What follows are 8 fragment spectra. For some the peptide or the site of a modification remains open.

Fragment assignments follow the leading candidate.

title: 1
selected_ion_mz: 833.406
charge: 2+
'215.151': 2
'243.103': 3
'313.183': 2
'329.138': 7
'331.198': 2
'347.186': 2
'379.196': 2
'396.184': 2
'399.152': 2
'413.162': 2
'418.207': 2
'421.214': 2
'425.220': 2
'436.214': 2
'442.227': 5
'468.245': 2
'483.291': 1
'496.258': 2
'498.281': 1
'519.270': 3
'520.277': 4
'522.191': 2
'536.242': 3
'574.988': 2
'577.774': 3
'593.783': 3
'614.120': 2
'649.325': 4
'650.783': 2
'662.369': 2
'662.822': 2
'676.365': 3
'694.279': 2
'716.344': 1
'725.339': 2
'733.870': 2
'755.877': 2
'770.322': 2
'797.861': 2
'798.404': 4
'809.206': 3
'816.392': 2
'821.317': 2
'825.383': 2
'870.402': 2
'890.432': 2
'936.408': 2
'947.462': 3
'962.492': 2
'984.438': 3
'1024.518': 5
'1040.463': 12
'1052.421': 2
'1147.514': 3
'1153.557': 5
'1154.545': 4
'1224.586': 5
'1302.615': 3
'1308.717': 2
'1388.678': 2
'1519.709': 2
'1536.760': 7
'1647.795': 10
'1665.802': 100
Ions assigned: {"y3": 347.186, "y5": 519.270, "y11": 1040.463, "y12": 1153.557, "y13": 1224.586, "y16": 1536.760, "b4": 442.227, "b12": 1147.514, "b16": 1519.709, "b14-NH3": 1302.615, "prec": 1665.802}
Assignment: EAQLALGNAAADATEAK + a sodium ion in place of a proton (+21.982 Da) (site open), probability 0.40

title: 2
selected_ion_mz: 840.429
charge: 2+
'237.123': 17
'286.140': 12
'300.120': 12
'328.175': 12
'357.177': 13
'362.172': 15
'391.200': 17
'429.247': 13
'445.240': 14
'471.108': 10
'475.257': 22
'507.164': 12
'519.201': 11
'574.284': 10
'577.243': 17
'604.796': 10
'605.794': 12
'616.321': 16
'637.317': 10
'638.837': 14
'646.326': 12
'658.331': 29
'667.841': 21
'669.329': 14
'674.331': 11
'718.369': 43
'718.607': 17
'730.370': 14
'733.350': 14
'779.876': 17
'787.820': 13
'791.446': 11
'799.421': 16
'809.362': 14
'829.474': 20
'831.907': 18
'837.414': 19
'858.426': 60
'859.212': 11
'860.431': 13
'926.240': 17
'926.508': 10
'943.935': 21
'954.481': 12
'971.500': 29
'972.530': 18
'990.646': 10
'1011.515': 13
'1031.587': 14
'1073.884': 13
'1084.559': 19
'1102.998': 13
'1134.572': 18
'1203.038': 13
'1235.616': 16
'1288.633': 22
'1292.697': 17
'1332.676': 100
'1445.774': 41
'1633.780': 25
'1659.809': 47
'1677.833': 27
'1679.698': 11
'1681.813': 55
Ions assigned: {"y5": 616.321, "y6": 730.370, "y7": 858.426, "y8": 971.500, "y9": 1134.572, "y10": 1235.616, "y11": 1332.676, "y12": 1445.774, "b4": 445.240, "y8-NH3": 954.481, "y11-NH3^2": 658.331, "prec-NH3^2": 831.907, "internal-PTY": 362.172, "internal-YLPT": 475.257}
Assignment: AYLPTYLQNWSPAR, probability 0.99

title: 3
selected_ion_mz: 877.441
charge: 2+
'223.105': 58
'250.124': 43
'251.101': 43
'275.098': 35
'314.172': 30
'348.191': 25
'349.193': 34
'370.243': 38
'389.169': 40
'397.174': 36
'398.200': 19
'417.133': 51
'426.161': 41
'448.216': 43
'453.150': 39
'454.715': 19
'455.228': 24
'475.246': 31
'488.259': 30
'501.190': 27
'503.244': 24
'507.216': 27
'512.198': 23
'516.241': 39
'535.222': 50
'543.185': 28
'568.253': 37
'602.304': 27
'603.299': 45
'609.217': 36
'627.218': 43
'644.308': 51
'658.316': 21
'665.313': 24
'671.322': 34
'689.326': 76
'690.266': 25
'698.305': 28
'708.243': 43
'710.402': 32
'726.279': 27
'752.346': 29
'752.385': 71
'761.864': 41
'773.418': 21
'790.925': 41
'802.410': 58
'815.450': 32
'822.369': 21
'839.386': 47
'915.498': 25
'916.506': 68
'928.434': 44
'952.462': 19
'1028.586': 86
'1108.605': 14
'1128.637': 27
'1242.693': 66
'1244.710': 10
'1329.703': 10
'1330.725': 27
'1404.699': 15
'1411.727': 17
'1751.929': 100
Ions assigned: {"y4": 455.228, "y5": 602.304, "y6": 689.326, "y7": 802.410, "y8": 915.498, "y9": 1028.586, "y11": 1242.693, "y12": 1329.703, "b5": 512.198, "b6": 627.218, "b7": 726.279, "b8": 839.386, "b9": 952.462, "y6-H2O": 671.322, "b6-H2O": 609.217, "internal-ISF": 348.191}
Assignment: SSYSSDVILISFGNHK, probability 0.75; SYSSSDVILISFGNHK, probability 0.25
The peaks leave doubt about the order of one residue pair.

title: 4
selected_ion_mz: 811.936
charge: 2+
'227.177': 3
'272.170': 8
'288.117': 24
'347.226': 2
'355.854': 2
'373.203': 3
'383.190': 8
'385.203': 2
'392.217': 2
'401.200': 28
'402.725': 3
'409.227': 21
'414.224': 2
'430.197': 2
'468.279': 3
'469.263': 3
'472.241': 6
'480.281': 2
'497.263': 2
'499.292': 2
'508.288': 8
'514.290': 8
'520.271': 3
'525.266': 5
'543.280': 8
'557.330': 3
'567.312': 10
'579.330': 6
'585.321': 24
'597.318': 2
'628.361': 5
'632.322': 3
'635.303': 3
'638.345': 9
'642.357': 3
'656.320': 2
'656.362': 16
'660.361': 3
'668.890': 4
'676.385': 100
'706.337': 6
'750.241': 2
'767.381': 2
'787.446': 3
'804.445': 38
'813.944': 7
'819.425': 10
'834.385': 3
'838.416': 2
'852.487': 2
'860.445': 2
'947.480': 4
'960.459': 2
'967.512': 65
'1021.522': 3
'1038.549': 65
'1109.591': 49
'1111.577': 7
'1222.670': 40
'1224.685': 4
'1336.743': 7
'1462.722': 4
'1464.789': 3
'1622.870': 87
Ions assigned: {"y2": 272.170, "y3": 409.227, "y5": 579.330, "y6": 676.385, "y7": 804.445, "y7^2": 402.725, "y8": 967.512, "y9": 1038.549, "y10": 1109.591, "y11": 1222.670, "y13": 1464.789, "b3": 288.117, "b4": 401.200, "b5": 514.290, "b6": 585.321, "b7": 656.362, "b8": 819.425, "b9": 947.480, "y9-NH3": 1021.522, "b4-H2O": 383.190, "b6-H2O": 567.312, "b7-H2O": 638.345, "a4": 373.203, "a6": 557.330, "a7": 628.361, "internal-IL": 227.177}
Assignment: SAEILAAYQPAVHPR, probability 0.99

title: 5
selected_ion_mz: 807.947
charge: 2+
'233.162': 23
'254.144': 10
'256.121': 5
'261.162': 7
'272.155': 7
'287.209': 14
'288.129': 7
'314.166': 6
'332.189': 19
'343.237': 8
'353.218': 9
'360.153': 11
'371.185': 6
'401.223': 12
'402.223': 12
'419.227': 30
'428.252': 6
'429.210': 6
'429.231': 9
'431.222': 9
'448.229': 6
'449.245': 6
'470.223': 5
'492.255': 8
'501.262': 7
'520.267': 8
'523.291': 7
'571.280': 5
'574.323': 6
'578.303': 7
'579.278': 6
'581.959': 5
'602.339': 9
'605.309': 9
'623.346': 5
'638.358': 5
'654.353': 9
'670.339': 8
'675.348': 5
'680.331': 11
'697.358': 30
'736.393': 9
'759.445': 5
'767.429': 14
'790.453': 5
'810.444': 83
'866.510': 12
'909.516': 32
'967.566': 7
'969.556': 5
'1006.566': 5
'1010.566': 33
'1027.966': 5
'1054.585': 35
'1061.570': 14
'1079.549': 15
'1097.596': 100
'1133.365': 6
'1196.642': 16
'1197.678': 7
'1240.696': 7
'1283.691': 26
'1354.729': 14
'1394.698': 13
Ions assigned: {"y5": 697.358, "y6": 810.444, "y7": 909.516, "y8": 1010.566, "y9": 1097.596, "y10": 1196.642, "y11": 1283.691, "y12": 1354.729, "b2": 261.162, "b4": 419.227, "y3-NH3": 492.255, "y4-H2O": 578.303, "y4-NH3": 579.278, "y5-NH3": 680.331, "b4-H2O": 401.223, "a2": 233.162}
Assignment: FLASVSTVLTSK[Carbamyl]YR, probability 0.45; FIASVSTVLTSK[Carbamyl]YR, probability 0.45
Mass alone cannot separate the I and L versions.

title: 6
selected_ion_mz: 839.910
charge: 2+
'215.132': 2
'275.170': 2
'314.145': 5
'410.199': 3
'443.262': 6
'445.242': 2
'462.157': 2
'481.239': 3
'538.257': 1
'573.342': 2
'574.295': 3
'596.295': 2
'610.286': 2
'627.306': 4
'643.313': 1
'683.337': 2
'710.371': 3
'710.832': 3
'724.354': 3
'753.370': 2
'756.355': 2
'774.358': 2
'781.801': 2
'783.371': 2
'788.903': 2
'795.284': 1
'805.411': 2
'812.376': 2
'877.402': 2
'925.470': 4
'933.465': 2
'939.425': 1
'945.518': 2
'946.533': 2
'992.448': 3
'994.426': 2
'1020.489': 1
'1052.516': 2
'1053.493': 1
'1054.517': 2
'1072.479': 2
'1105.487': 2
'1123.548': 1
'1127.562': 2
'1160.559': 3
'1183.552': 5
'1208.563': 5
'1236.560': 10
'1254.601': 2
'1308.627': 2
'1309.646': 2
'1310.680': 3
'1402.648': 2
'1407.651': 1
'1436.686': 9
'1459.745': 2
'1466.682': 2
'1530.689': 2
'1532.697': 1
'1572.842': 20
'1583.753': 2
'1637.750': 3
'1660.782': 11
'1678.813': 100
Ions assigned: {"y2": 275.170, "y4": 443.262, "y5": 574.295, "y8": 939.425, "y9": 1052.516, "y10": 1123.548, "y12": 1308.627, "y13": 1436.686, "y14^2": 783.371, "b6": 627.306, "b8": 877.402, "b9": 992.448, "b11": 1236.560, "b14": 1532.697, "y14-H2O^2": 774.358, "b4-H2O": 410.199, "b5-H2O": 538.257, "b6-NH3": 610.286, "a11": 1208.563, "prec": 1678.813}
Assignment: LEQGQAIDDLMPAQK + a sodium ion in place of a proton (+21.982 Da) (site open), probability 0.90

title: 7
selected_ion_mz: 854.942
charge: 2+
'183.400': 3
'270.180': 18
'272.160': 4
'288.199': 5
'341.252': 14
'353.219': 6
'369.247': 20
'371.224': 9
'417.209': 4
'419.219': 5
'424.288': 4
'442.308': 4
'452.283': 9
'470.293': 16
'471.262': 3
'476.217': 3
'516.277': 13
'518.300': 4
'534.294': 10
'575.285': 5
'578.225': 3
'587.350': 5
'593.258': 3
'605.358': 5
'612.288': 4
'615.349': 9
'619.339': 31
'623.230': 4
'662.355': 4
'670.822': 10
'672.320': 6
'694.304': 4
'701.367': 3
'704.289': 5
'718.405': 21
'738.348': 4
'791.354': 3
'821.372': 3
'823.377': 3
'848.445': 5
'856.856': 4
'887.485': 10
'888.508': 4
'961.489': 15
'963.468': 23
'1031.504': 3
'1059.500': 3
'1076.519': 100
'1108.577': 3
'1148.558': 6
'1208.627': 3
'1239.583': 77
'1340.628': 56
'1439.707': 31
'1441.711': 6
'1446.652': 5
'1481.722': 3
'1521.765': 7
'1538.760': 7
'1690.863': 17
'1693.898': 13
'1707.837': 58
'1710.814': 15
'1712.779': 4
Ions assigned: {"y2": 288.199, "y5": 619.339, "y6": 718.405, "y8": 961.489, "y9": 1076.519, "y10": 1239.583, "y11": 1340.628, "y11^2": 670.822, "y12": 1439.707, "y13": 1538.760, "b3": 270.180, "b4": 369.247, "b5": 470.293, "y9-NH3": 1059.500, "b5-H2O": 452.283, "b6-H2O": 615.349, "a4": 341.252}
Assignment: VAVVTYN[Deamidated]NEVTTEIR, probability 0.98

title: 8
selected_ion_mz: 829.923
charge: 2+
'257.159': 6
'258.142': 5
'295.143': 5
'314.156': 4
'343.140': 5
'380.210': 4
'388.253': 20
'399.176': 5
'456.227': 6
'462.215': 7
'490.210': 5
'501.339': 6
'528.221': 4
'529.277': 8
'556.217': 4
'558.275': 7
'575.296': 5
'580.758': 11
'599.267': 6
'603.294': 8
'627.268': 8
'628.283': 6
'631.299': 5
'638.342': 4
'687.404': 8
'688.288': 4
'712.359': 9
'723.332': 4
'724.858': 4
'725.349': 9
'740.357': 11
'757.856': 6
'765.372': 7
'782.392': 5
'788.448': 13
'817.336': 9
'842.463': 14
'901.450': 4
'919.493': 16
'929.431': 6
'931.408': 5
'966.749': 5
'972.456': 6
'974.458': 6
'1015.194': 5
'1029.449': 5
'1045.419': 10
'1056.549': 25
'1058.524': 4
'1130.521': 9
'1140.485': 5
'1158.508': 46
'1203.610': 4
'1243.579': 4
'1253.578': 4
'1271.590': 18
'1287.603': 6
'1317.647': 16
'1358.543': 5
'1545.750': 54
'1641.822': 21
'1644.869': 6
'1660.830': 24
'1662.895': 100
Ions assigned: {"y3": 388.253, "y4": 501.339, "y6": 687.404, "y7": 788.448, "y8": 919.493, "y9": 1056.549, "y10": 1203.610, "y11": 1317.647, "y12^2": 724.858, "y13": 1545.750, "b4": 456.227, "b5": 603.294, "b6": 740.357, "b8": 972.456, "b9": 1029.449, "b10": 1158.508, "b11": 1271.590, "y2-H2O": 257.159, "y2-NH3": 258.142, "b6-NH3": 723.332, "b10-H2O": 1140.485, "b11-H2O": 1253.578, "a5": 575.296, "a6": 712.359, "internal-PMN": 343.140, "internal-NFH": 399.176, "internal-PMNF": 490.210, "internal-PMNFH": 627.268}
Assignment: LPMNFHMTGELLQK, probability 0.99

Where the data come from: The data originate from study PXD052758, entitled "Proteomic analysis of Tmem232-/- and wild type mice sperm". The sample derives from Mus musculus. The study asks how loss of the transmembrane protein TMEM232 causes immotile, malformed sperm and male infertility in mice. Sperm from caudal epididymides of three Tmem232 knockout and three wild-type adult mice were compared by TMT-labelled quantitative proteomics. Digestion protease: trypsin. For these measurements the instrument was timsTOF Pro. The software merged each recognised isotope cluster into one peak at charge 1.